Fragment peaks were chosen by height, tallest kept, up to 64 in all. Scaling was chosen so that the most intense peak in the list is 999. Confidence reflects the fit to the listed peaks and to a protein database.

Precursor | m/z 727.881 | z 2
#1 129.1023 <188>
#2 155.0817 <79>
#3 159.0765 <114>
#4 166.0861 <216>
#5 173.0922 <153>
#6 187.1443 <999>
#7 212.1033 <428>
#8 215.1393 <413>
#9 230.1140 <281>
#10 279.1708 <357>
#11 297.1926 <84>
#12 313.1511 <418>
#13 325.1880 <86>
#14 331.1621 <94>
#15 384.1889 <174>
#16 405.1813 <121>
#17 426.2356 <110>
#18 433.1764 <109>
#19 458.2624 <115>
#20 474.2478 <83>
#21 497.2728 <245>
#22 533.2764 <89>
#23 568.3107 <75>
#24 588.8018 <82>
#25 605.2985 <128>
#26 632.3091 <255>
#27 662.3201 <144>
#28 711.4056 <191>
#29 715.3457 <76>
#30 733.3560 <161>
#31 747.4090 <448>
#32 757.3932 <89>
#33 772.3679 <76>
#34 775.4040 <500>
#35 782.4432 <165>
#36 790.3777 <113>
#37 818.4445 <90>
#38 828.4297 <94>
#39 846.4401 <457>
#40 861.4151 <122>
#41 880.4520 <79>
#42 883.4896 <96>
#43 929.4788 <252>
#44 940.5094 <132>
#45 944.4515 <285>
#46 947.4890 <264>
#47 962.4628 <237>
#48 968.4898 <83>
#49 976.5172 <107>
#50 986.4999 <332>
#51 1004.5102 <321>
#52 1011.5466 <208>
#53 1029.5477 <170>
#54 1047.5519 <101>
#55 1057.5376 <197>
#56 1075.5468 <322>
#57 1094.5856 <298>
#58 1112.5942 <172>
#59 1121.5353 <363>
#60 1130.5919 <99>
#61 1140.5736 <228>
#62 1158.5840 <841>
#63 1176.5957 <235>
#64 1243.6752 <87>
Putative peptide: TLKDM(+15.99)GIATGATIF
How sure: very high, 99%
PTMs: oxidation on M5; Molecular formula: C64H107N15O21S; Share of listed intensity explained: 69%; Cleavages seen: 11 of 13; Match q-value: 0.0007; Neutral mass: 1453.747 Da; Peptide ends: one end was not made by the enzyme
Assigned peaks: [(166.0861, "y1"), (279.1708, "y2"), (215.1393, "b2"), (458.2624, "b4"), (605.2985, "b5"), (662.3201, "b6"), (775.4040, "b7"), (846.4401, "b8"), (947.4890, "b9"), (474.2478, "b9(2+)"), (1004.5102, "b10"), (1075.5468, "b11"), (1176.5957, "b12"), (588.8018, "b12(2+)"), (711.4056, "b7-CH4SO"), (757.3932, "b7-H2O"), (782.4432, "b8-CH4SO"), (828.4297, "b8-H2O"), (883.4896, "b9-CH4SO"), (929.4788, "b9-H2O"), (940.5094, "b10-CH4SO"), (986.4999, "b10-H2O"), (1011.5466, "b11-CH4SO"), (1057.5376, "b11-H2O"), (1112.5942, "b12-CH4SO"), (1158.5840, "b12-H2O"), (187.1443, "a2"), (747.4090, "a7"), (818.4445, "a8"), (976.5172, "a10"), (1047.5519, "a11"), (155.0817, "int(AT-H2O)"), (159.0765, "int(TG)"), (173.0922, "int(AT)"), (212.1033, "int(ATG-H2O)"), (230.1140, "int(ATG)"), (331.1621, "int(TGAT)"), (433.1764, "int(DM(+15.99)GI)")]

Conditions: Material from Caenorhabditis elegans was analysed. Sample conditions: strain: syp-4::ha(ie29); gfp::cosa-1(meIs8); genotype: HA-tagged SYP-4, GFP-tagged COSA-1; material: meiotic nuclei from germline; time: young adult (48 hours after L1); medium: peptone-enriched nematode growth medium with E. coli OP50; treatment: bait: anti-HA antibody (SYP-4::HA); extract: anti-HA immunoprecipitation, in-gel digestion. Proteolysis was carried out with chymotrypsin.